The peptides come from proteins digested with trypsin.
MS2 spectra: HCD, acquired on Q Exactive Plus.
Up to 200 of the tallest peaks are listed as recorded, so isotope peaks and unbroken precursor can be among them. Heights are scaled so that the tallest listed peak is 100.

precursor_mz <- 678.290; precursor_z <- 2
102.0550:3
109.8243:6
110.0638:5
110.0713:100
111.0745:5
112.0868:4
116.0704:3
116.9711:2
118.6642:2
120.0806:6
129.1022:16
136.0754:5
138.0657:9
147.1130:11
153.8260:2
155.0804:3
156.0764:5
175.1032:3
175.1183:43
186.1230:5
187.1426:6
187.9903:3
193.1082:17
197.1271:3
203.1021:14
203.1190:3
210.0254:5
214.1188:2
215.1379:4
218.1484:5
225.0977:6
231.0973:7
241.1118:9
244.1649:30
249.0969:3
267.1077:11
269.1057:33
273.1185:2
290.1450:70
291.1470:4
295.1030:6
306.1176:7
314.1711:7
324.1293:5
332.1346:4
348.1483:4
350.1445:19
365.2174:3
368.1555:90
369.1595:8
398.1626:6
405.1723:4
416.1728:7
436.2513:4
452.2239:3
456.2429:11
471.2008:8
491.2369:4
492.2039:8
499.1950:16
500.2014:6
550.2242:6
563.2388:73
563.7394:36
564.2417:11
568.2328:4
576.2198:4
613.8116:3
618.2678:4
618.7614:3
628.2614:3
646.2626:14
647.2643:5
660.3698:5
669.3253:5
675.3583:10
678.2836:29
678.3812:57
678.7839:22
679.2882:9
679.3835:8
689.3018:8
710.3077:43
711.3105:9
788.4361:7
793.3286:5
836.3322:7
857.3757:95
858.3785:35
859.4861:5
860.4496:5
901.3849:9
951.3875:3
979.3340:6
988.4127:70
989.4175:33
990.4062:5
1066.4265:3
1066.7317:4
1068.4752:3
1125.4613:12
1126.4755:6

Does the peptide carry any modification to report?
No, none.

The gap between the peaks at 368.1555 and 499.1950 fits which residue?
The spacing comes out at 131.0395. That corresponds to methionine (M), residue mass 131.0405.

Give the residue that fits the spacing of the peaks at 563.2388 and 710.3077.
The observed gap, 147.0689, agrees with the residue mass of phenylalanine (F), 147.0684.

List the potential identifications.
TEHMFFASDDR
Conf.: confident, 99%
Other candidates: n/a

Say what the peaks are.
110.0713 is imm(H) | 857.3757 is y7 | 368.1555 is b3 | 563.2388 is y5 | 290.1450 is y2 | 988.4127 is y8 | 175.1183 is y1 | 710.3077 is y6 | 858.3785 is y7 isotope | 989.4175 is y8 isotope | 269.1057 is int(HM) | 678.2836 is prec++ | 678.7839 is prec++ isotope | 350.1445 is b3-H2O | 499.1950 is b4 | 203.1021 is a2 | 646.2626 is b5 | 564.2417 is y5 isotope | 267.1077 is int(EH) | 241.1118 is int(HM-CO) | 711.3105 is y6 isotope | 679.2882 is prec++ 2nd isotope | 471.2008 is a4 | 369.1595 is b3 isotope | 492.2039 is y4 | 416.1728 is int(HMF) | 231.0973 is b2 | 120.0806 is imm(F) | 500.2014 is b4 isotope | 793.3286 is b6 | 647.2643 is b5 isotope | 111.0745 is imm(H) isotope | 618.2678 is a5 | 405.1723 is y3 | 112.0868 is imm(R-NH3) | 291.1470 is y2 isotope | 618.7614 is y10-H2O++ | 249.0969 is int(EH-H2O) | 1066.4265 is b9 | 102.0550 is imm(E) | 273.1185 is y2-NH3